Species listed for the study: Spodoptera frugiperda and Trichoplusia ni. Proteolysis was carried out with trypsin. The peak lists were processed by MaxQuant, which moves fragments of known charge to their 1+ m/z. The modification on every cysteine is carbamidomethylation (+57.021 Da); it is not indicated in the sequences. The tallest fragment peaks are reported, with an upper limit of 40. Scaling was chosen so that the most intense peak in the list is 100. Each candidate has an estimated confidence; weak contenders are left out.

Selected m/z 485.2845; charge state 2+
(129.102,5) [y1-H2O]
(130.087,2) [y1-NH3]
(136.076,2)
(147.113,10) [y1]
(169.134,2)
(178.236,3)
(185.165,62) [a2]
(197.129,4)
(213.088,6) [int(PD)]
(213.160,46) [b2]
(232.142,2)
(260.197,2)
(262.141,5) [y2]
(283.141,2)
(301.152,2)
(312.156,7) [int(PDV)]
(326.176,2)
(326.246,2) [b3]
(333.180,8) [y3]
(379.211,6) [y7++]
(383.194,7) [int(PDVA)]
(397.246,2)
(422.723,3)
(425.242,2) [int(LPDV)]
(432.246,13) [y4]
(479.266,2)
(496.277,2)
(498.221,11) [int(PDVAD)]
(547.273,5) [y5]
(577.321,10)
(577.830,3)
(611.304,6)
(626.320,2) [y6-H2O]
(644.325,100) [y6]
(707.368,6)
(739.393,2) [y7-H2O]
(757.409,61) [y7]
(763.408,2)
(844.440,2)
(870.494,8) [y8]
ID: VILPDVADK
Posterior probability: 99%
PTMs: none; Molecular formula: C44H76N10O14; Monoisotopic mass: 968.5542 Da; Intensity explained: 86%; Source protein: Uncharacterized protein LOC113505716 (LOC113505716, A0A7E5WU11); Protein positions: 276-284; Taxon: Trichoplusia ni